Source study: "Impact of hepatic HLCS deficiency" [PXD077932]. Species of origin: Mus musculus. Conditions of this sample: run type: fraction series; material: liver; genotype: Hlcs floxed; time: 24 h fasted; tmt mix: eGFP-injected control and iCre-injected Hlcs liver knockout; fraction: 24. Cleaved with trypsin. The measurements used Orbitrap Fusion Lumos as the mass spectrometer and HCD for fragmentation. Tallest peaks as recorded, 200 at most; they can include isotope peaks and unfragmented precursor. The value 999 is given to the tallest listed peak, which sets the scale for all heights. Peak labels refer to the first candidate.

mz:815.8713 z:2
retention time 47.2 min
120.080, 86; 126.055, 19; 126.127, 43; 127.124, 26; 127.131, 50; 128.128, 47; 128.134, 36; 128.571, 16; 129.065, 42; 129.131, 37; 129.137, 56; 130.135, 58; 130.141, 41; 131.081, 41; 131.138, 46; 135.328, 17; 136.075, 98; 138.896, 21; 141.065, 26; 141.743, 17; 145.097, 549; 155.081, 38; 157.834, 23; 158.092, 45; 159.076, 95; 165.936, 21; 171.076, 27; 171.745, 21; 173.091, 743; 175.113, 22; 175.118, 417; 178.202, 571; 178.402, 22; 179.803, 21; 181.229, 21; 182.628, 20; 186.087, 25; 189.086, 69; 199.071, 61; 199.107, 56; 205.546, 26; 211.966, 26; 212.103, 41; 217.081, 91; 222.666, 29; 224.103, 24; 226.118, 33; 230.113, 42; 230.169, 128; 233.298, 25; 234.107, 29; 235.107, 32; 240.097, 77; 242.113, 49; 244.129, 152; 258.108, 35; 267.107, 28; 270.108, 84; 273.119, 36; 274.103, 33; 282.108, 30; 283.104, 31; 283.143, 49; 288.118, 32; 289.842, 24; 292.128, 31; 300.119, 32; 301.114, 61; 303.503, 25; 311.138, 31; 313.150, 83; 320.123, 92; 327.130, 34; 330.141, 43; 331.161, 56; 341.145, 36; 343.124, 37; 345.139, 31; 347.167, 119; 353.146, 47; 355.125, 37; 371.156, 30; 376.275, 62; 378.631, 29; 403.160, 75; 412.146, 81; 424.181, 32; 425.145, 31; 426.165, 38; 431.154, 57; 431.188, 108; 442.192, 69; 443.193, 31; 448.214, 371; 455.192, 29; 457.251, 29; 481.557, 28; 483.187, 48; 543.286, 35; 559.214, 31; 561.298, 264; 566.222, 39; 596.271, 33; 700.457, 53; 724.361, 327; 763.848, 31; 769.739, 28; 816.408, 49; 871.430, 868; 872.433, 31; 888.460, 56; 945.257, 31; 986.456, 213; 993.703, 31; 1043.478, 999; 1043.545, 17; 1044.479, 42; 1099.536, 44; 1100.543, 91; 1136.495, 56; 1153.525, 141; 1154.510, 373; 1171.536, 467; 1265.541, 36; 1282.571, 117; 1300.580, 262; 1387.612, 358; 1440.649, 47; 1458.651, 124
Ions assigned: 175.118 -> y1 +R; 347.167 -> y3 +GD; 448.214 -> y4 +T; 561.298 -> y5 +I; 724.361 -> y6 +Y; 871.430 -> y7 +F; 986.456 -> y8 +D; 1043.478 -> y9 +G; 1171.536 -> y10 +Q; 1300.580 -> y11 +E; 1387.612 -> y12 +S; 1458.651 -> y13 +A; 173.091 -> b2 +TA; 244.129 -> b3 +A; 331.161 -> b4 +S; 158.092 -> y1-NH3; 273.119 -> y2-NH3; 330.141 -> y3-NH3; 431.188 -> y4-NH3; 543.286 -> y5-H2O; 1153.525 -> y10-H2O; 1154.510 -> y10-NH3; 1282.571 -> y11-H2O; 1440.649 -> y13-H2O; 155.081 -> b2-H2O; 226.118 -> b3-H2O; 313.150 -> b4-H2O; 442.192 -> b5-H2O; 145.097 -> a2; 131.081 -> int. AS-CO; 141.065 -> int. AS-H2O; 159.076 -> int. AS; 186.087 -> int. QG; 189.086 -> int. SE-CO; 199.071 -> int. SE-H2O; 212.103 -> int. AAS-H2O; 217.081 -> int. SE; 230.113 -> int. AAS; 240.097 -> int. EQ-H2O; 258.108 -> int. EQ; 270.108 -> int. ASE-H2O; 274.103 -> int. TGD; 283.143 -> int. FY-CO; 288.118 -> int. ASE; 301.114 -> int. QGD; 311.138 -> int. FY; 320.123 -> int. GDF; 327.130 -> int. SEQ-H2O; 345.139 -> int. SEQ; 426.165 -> int. DFY; 483.187 -> int. GDFY; 120.080 -> immonium F; 136.075 -> immonium Y; 126.127 -> reporter ion; 127.124 -> reporter ion; 127.131 -> reporter ion; 128.128 -> reporter ion; 128.134 -> reporter ion; 129.131 -> reporter ion; 129.137 -> reporter ion; 130.135 -> reporter ion; 130.141 -> reporter ion; 131.138 -> reporter ion; 443.193 -> b5-H2O iso1; 872.433 -> y7 iso1; 1044.479 -> y9 iso1
Best hit: TAASEQGDFYITGDR (confident)
Calculated monoisotopic mass: 1629.7271 Da
Backbone bonds with an ion: 12 of 14
Protein: Acyl-coenzyme A synthetase ACSM5, mitochondrial (Acsm5, Q8BGA8)
Location: 441-455
Species: Mus musculus
Observed mass: 1629.728 Da
Order taken from the database: T1-A2, G13-D14